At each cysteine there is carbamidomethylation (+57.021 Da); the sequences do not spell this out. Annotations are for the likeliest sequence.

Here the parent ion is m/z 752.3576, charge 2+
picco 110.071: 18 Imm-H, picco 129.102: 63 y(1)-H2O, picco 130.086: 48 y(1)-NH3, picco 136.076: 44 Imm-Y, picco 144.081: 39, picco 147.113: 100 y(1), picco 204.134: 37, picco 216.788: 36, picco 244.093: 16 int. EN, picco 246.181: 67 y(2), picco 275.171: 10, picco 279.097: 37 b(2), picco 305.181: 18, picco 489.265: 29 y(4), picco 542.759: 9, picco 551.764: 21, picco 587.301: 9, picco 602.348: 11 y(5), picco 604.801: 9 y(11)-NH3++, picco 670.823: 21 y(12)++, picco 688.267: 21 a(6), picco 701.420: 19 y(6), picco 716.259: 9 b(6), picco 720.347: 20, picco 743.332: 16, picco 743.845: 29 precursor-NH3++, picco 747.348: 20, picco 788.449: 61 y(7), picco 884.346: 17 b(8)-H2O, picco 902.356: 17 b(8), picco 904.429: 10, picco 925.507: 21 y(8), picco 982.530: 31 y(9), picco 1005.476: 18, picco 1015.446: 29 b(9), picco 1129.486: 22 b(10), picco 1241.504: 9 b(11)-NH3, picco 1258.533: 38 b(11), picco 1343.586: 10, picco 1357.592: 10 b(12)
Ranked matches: {"YDENGHSVINEVK": 0.99}
Modifications: none; Chemical formula: C64H98N18O24; Calculated monoisotopic mass: 1502.7001 Da; Matched intensity: 74%; Bond coverage: 11 of 12; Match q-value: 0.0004; Order not fixed by the main ion series: E3-N4

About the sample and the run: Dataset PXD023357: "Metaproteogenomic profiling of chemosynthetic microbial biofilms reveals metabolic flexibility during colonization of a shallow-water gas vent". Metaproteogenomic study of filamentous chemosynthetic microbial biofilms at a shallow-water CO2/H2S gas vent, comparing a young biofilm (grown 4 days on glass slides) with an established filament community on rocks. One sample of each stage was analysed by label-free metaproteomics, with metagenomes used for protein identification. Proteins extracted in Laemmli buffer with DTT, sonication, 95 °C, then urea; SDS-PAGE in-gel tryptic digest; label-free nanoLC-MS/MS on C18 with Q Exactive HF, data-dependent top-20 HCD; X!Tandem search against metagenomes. Sample details: organism: microbial mat metagenome (Epsilon- and Gammaproteobacteria); material: filamentous microbial biofilm; setting: shallow-water marine gas vent, about 3 m depth; extract: total protein, Laemmli buffer and urea, in-gel trypsin digest; method: label-free nanoLC-MS/MS, C18, Q Exactive HF, data-dependent acquisition. The peptides come from proteins digested with trypsin.